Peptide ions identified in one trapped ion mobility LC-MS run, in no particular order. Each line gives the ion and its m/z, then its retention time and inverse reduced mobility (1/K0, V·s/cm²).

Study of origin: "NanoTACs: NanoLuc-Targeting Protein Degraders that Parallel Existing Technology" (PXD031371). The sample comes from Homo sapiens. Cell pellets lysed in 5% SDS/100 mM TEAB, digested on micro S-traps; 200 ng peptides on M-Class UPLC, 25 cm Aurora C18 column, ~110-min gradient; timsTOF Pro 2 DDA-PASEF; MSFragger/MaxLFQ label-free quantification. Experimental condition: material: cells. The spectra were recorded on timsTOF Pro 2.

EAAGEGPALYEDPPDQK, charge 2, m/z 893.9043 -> 1/K0 1.049, RT 56.8 min
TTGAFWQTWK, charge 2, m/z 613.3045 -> 1/K0 0.869, RT 83.0 min
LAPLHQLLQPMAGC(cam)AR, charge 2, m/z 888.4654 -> 1/K0 1.087, RT 89.8 min
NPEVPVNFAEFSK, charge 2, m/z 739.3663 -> 1/K0 0.964, RT 86.5 min
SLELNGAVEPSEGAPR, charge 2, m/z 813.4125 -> 1/K0 1.013, RT 63.6 min
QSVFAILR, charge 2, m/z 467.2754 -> 1/K0 0.805, RT 80.6 min
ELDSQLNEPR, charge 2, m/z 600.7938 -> 1/K0 0.896, RT 46.1 min
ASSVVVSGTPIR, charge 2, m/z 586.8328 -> 1/K0 0.882, RT 51.2 min
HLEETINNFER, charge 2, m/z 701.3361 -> 1/K0 0.946, RT 53.1 min
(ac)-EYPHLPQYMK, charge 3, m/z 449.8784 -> 1/K0 0.762, RT 61.5 min
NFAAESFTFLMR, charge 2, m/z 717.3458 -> 1/K0 0.966, RT 101.4 min
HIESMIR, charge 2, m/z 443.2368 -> 1/K0 0.804, RT 36.9 min
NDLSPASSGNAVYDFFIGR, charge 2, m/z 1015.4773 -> 1/K0 1.148, RT 104.6 min
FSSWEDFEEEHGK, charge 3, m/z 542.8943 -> 1/K0 0.772, RT 66.8 min
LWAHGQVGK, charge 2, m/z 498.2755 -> 1/K0 0.848, RT 43.0 min
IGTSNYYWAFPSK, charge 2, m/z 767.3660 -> 1/K0 1.004, RT 87.4 min
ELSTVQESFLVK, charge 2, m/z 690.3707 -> 1/K0 0.982, RT 77.6 min
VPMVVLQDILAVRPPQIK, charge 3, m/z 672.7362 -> 1/K0 0.918, RT 106.9 min
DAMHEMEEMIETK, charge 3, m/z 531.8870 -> 1/K0 0.774, RT 91.9 min
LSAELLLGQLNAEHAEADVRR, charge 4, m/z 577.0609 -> 1/K0 0.815, RT 88.0 min
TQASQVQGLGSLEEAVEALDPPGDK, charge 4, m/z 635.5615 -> 1/K0 0.861, RT 107.6 min
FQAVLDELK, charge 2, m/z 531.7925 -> 1/K0 0.845, RT 74.7 min
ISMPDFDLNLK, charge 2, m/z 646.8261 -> 1/K0 0.925, RT 96.4 min
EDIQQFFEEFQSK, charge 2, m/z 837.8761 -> 1/K0 1.032, RT 104.5 min
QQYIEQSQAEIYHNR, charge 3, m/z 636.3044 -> 1/K0 0.891, RT 51.9 min
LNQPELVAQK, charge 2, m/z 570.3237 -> 1/K0 0.872, RT 47.1 min
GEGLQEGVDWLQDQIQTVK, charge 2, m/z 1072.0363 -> 1/K0 1.191, RT 104.0 min
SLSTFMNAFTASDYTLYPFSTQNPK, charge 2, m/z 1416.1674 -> 1/K0 1.373, RT 111.7 min
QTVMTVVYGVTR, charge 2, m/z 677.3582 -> 1/K0 0.932, RT 77.8 min
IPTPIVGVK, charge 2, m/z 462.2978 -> 1/K0 0.778, RT 61.1 min
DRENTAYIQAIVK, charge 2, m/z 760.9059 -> 1/K0 1.019, RT 65.2 min
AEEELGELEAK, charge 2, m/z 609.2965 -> 1/K0 0.892, RT 54.4 min
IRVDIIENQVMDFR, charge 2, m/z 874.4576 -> 1/K0 1.081, RT 93.8 min
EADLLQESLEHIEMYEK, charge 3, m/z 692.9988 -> 1/K0 0.920, RT 102.0 min
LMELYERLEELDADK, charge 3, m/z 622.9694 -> 1/K0 0.839, RT 95.2 min
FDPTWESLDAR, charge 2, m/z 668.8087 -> 1/K0 0.922, RT 80.4 min
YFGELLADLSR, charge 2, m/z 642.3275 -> 1/K0 0.930, RT 99.8 min
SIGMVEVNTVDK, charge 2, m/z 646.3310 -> 1/K0 0.909, RT 62.6 min
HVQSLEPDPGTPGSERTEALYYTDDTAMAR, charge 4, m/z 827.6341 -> 1/K0 1.031, RT 75.4 min